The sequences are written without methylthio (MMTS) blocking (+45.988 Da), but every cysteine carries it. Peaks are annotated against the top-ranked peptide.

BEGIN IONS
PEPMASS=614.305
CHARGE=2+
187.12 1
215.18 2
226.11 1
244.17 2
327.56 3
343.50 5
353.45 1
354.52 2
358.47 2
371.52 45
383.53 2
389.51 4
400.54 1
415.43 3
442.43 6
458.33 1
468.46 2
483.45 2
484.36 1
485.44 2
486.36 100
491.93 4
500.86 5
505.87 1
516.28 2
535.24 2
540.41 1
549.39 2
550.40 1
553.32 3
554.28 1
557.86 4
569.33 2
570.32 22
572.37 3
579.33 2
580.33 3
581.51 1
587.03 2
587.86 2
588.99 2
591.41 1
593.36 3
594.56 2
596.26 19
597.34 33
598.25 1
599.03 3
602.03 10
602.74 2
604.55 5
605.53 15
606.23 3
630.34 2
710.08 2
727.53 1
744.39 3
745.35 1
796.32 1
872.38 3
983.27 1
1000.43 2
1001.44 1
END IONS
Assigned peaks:
ion	m/z
y3	358.47
y4	415.43
y7	744.39
y8	872.38
y9(2+)	500.86
y10(2+)	557.86
b5-H2O	580.33
a5	570.32
precursor-H2O(2+)	605.53
b5-H2O iso1	581.51
y7 iso1	745.35
Candidates:
* INQQNNTGPNK (strong, 90%)
Elemental formula: C49H82N18O19
Theoretical neutral mass: 1226.6004 Da
Bond coverage: 6 of 10
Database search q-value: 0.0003
Source protein: C2 domain-containing protein (BEMITA_LOCUS12019, A0A9P0AL41)
Location: 307-317
Order not fixed by the main ion series: N5-T7, P9-K11

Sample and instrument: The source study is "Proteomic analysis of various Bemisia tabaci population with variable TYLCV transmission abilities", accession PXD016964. This sample is of Bemisia tabaci origin. Experimental condition: material: whole adult insects; medium: cotton seedlings. The digestion used trypsin. Recorded on LTQ Orbitrap Velos. The fragment scans are low resolution (about ±0.5 m/z).